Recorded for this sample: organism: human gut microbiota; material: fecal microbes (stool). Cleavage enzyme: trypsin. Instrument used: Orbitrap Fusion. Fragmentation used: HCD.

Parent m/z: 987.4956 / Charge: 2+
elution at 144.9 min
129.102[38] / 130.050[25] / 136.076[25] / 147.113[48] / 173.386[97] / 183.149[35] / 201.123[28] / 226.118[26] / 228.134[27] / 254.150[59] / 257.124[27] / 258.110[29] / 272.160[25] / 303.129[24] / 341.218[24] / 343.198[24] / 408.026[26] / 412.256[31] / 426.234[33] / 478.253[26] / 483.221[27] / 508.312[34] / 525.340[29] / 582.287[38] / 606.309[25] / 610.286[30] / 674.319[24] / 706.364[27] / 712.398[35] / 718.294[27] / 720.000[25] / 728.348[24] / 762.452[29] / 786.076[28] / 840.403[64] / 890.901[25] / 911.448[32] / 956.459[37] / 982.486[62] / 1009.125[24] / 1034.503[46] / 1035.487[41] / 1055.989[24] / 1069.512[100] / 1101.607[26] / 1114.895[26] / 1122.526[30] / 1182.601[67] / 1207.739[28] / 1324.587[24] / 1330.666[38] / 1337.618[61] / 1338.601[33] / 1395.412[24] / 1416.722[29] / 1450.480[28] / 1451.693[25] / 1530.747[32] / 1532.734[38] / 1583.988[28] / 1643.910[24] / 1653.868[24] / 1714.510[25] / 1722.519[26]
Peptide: ASLATNSFLSAASFQETTK
How sure: 99%
Elemental formula: C86H136N22O31
Monoisotopic mass: 1972.9742 Da
Explained intensity: 30%
Bonds covered: 11 of 18
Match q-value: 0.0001
Measured neutral mass: 1972.977 Da
Order not fixed by the main ion series: A1-L3, N6-F8, S13-F14, E16-T18
Assignments: y1-H2O 129.10, y1 147.11, b3-H2O 254.15, b3 272.16, int TNS 303.13, b4 343.20, b5-H2O 426.23, y4 478.25, y5 606.31, y7 840.40, y8 911.45, y9 982.49, y10 1069.51, y11 1182.60, y14 1530.75